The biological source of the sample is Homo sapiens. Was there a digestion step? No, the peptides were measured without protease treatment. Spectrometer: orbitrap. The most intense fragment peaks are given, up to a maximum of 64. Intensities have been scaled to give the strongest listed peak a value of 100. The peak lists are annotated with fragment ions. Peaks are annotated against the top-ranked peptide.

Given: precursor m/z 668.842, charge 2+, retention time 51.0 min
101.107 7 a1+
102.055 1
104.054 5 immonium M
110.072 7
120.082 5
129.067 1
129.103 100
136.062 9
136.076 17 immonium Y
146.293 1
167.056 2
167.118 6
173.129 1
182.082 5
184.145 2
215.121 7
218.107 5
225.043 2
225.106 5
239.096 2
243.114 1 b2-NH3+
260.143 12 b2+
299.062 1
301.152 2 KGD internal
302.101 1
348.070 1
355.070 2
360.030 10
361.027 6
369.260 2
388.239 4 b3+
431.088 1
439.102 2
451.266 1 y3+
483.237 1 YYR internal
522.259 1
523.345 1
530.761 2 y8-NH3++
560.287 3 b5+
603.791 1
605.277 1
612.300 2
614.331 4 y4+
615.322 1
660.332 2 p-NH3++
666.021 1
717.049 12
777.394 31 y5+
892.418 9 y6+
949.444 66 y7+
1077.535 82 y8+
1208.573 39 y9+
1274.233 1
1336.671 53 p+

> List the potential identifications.
KMKGDYYRYL
Confidence: 99%
Also possible: none close

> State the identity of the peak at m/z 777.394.
That peak, m/z 777.394, is y5+: the last 5 residues (YYRYL), charge 1+.